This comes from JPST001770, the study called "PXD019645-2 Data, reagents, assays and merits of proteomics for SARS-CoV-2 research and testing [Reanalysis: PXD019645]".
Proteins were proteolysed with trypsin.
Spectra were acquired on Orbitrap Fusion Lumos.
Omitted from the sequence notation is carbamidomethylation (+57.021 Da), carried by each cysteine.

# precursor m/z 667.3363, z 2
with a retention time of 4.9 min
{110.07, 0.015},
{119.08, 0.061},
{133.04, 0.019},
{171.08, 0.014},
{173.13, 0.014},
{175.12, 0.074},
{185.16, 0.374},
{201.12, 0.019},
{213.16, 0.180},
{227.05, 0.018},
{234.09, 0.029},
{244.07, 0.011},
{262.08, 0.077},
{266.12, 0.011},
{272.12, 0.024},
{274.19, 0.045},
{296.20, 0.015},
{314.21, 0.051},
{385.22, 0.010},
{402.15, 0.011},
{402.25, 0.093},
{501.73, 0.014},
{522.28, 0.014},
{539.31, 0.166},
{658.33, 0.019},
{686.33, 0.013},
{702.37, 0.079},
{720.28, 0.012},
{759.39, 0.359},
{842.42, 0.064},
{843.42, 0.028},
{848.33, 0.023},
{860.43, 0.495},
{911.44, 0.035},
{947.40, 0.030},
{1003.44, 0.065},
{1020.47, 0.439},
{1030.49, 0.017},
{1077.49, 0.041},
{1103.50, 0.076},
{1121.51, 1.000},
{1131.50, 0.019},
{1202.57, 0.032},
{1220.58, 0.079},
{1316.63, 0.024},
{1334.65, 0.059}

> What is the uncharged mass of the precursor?
Taking the proton mass 1.00728 off the m/z and then multiplying by 2 gives 1332.658 Da.

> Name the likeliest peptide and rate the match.
LVTCTGYHQVR
Chance of being right: 99%

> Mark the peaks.
175.12: y1
274.19: y2
402.25: y3
539.31: y4
702.37: y5
759.39: y6
860.43: y7
1020.47: y8
1121.51: y9
1220.58: y10
213.16: b2
314.21: b3
385.22: y3-NH3
522.28: y4-NH3
842.42: y7-H2O
843.42: y7-NH3
1003.44: y8-NH3
501.73: y8-H2O^2+
1103.50: y9-H2O
1202.57: y10-H2O
296.20: b3-H2O
185.16: a2
658.33: p-H2O^2+
173.13: int VT-CO
201.12: int VT
234.09: int TC-CO
244.07: int TC-H2O
262.08: int TC
266.12: int HQ
110.07: immonium H
133.04: immonium C(cam)

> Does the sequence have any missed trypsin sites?
No missed cleavages.

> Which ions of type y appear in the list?
y1, y2, y3, y4, y5, y6, y7, y8, y9 and y10.

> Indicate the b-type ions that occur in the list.
b2 and b3.

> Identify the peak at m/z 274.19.
Identity of m/z 274.19: y2 - the last 2 residues (VR), charge 1+.